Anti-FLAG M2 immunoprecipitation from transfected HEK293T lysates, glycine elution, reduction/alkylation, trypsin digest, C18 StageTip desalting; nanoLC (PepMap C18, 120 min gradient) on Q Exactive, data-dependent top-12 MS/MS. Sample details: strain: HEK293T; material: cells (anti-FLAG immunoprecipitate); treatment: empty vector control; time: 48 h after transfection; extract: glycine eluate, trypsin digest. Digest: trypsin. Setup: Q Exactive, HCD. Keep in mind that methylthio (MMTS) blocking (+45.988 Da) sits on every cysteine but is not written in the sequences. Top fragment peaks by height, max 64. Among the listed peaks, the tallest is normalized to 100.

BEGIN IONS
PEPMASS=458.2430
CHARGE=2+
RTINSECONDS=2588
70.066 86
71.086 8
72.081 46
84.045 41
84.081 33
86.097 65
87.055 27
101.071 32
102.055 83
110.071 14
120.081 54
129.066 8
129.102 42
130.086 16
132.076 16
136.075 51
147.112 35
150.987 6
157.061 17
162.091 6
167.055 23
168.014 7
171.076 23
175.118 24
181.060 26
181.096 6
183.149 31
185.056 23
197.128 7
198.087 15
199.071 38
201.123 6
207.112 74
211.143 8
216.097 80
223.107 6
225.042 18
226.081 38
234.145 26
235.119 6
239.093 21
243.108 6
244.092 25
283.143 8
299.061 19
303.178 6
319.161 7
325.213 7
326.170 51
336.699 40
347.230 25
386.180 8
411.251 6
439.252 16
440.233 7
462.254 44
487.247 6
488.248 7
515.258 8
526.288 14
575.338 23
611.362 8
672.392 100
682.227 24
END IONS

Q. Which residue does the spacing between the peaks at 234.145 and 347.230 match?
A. Gap: 113.085 | Match: leucine or isoleucine (L/I) | Residue mass: 113.084

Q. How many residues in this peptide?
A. Its length is 8 residues.

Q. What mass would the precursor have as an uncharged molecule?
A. 914.471 Da; that is (m/z − 1.00728) times 2.

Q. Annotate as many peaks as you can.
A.
ion	m/z
y1 +K	147.11
y2 +S	234.15
y3 +L	347.23
y4 +D	462.25
y5 +I	575.34
y6 +P	672.39
y6^2	336.70
b2 +NE	244.09
y1-H2O	129.10
y1-NH3	130.09
b2-H2O	226.08
a1	87.06
a2	216.10
internal PID	326.17
internal PIDL	439.25
internal PIDLS	526.29
imm(P)	70.07
imm(E-H2O)	84.05
imm(K-NH3)	84.08
imm(L/I)	86.10
imm(E)	102.06

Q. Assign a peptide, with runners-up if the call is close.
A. NEPIDLSK (prob. 99%)

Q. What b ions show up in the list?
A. b2.

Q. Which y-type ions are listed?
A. y1, y2, y3, y4, y5 and y6.

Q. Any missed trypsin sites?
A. It has none.

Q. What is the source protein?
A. Transcription factor E2F7 (E2F7, Q96AV8), residues 49 to 56.